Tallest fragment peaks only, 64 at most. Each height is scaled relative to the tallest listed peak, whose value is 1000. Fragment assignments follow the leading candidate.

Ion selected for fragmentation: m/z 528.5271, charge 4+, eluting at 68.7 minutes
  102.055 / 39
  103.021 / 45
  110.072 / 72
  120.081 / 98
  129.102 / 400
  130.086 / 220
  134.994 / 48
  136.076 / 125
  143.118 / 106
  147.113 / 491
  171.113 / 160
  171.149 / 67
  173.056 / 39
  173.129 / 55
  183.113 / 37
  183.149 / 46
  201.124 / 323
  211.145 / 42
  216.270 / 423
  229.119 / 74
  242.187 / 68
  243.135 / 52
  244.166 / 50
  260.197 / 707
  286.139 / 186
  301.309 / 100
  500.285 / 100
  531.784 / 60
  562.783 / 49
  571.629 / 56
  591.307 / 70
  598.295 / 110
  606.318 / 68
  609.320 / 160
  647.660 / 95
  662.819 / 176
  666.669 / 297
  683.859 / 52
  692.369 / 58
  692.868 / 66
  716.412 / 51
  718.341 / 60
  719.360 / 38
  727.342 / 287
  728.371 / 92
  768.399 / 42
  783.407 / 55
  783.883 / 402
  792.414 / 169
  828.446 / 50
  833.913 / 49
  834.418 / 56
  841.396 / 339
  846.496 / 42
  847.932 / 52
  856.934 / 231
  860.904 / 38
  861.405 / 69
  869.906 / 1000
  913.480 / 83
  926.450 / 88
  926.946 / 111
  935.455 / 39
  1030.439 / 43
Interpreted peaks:
- 102.055: immonium E
- 129.102: y1-H2O
- 130.086: y1-NH3
- 143.118: a2
- 147.113: y1
- 171.113: b2
- 242.187: y2-H2O
- 260.197: y2
- 286.139: b3
- 571.629: y14+++
- 609.320: y15+++
- 647.660: y16+++
- 666.669: y17+++
- 683.859: y11-NH3++
- 692.369: y11++
- 692.868: y11++ M+1
- 783.407: y13-H2O++
- 792.414: y13++
- 847.932: y14-H2O++
- 856.934: y14++
- 913.480: y15++
- 926.450: b16++
- 926.946: b16++ M+1
Leading candidate: LGDLEEAPERERLPMDLK - almost certain
PTMs: none | Chemical formula: C90H151N25O31S | Calculated monoisotopic mass: 2110.0729 Da | Precursor mass error: +3.0 ppm | Explained intensity: 44% | Bond coverage: 8 of 17 | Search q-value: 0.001 | Protein match: Sodium-dependent phosphate transporter 1 (Slc20a1, Q61609) | Residues: 325-342

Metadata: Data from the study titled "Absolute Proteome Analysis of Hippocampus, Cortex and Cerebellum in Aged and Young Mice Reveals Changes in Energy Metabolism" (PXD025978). Organism: Mus musculus. Experimental condition: strain: C57BL/10J; extract: SDS lysate, MED FASP LysC and trypsin digest. Proteins were proteolysed with trypsin. Acquisition: HCD on Q Exactive HF.